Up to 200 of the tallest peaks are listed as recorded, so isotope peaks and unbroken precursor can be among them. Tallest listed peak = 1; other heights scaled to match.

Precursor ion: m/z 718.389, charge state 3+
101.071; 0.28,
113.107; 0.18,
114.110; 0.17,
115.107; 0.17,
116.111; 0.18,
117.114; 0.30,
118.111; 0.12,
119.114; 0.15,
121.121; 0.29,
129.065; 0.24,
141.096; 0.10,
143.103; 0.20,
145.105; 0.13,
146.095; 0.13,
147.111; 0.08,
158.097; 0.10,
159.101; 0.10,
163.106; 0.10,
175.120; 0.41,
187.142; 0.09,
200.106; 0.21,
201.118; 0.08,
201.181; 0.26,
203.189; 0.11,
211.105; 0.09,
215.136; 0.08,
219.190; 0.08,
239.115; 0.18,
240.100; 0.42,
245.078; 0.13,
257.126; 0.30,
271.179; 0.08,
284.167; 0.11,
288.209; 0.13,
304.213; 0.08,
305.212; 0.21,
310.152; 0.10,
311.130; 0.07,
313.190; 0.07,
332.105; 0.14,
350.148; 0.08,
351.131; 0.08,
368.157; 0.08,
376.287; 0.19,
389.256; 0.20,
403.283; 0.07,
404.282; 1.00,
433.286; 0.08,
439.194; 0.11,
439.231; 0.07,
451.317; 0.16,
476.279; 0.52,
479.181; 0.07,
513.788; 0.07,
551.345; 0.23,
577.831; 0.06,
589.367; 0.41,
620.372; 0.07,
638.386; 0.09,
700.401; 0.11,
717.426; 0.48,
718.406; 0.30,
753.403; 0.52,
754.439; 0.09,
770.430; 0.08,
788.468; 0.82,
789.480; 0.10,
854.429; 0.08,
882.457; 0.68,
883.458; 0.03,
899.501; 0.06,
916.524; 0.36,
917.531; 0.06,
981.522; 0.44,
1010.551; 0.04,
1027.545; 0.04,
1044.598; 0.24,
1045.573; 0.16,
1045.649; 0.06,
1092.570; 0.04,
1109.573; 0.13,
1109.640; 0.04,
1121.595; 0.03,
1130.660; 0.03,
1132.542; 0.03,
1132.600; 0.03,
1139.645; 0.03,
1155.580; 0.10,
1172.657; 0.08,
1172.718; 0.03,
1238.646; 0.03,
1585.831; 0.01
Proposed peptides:
1) (+304.21)-VFSDEVQQQAQLSTIR (confident)
Mods: an iTRAQ 8-plex tag on the N-terminus | Formula: C86[13C]7H153N26[15N]O31 | Calculated monoisotopic mass: 2152.1431 Da | Share of listed intensity explained: 62% | Cleavages seen: 14 of 15 | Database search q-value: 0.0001 | Species: Homo sapiens | Neutral mass: 2152.145 Da | Stretches of unproven order: A10-Q11
What each peak is:
404.282: b1
788.468: y7
882.457: b5
476.279: y4
753.403: b4
981.522: b6
589.367: y5
175.120: y1
916.524: y8
117.114: tag reporter
257.126: internal QQ
121.121: tag reporter
101.071: Imm-Q
1044.598: y9
551.345: b2
305.212: cleaved tag
389.256: y3
376.287: a1
113.107: tag reporter
116.111: tag reporter
115.107: tag reporter
114.110: tag reporter
119.114: tag reporter
288.209: y2
245.078: internal DE
1109.573: b7
118.111: tag reporter
700.401: y6-NH3
638.386: b3
271.179: y2-NH3
1172.657: y10
620.372: b3-H2O
313.190: internal AQL
479.181: internal FSDE
513.788: y9-H2O++
899.501: y8-NH3
917.531: y8 iso1
1027.545: y9-NH3
1092.570: b7-NH3
883.458: b5 iso1

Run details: The sample analysed here came from Homo sapiens. Experimental condition: strain: Calu-3; material: cells. Protease used: trypsin. MS used: TripleTOF 5600.